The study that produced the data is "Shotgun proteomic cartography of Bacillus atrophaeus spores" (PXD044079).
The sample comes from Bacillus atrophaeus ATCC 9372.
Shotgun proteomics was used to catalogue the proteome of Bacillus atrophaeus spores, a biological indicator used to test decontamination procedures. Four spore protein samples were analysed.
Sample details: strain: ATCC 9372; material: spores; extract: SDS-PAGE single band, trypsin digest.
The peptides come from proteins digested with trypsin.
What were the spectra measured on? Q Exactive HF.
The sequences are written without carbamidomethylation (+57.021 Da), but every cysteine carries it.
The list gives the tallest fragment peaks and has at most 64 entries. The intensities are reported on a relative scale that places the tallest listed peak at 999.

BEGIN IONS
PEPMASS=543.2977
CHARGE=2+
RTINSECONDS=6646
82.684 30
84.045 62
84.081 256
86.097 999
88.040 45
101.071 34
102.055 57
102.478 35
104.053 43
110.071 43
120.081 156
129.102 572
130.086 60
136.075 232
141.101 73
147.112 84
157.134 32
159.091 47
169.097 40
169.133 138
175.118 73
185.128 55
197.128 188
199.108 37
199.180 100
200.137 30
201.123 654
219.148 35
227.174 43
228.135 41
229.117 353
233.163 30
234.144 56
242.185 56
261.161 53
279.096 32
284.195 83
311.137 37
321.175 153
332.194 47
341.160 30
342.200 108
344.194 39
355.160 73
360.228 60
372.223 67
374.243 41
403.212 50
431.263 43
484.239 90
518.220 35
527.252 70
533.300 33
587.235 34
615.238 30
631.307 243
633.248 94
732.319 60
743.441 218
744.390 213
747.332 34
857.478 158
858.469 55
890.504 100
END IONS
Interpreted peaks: y1 +K 147.112; y2 +S 234.144; y3 +S 321.175; y4 +Y 484.239; y5 +F 631.307; y6 +L 744.390; y7 +L 857.478; b2 +DL 229.117; b3 +L 342.200; y1-18 129.102; y1-17 130.086; a1 88.040; a2 201.123; int. LL-28 199.180; int. LL 227.174; int. LF-28 233.163; int. LF 261.161; int. FY 311.137; int. LLF 374.243; Imm-K-17 84.081; Imm-L/I 86.097; Imm-F 120.081; Imm-Y 136.075
Ranking:
* DLLLFYSSK (confidence 0.99)
Elemental formula: C52H80N10O15
Precursor mass error: +0.4 ppm
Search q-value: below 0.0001
Protein: Chaperone protein HtpG (htpG, A0ABN3ZK14)
Organism: Bacillus atrophaeus
Precursor neutral mass: 1084.581 Da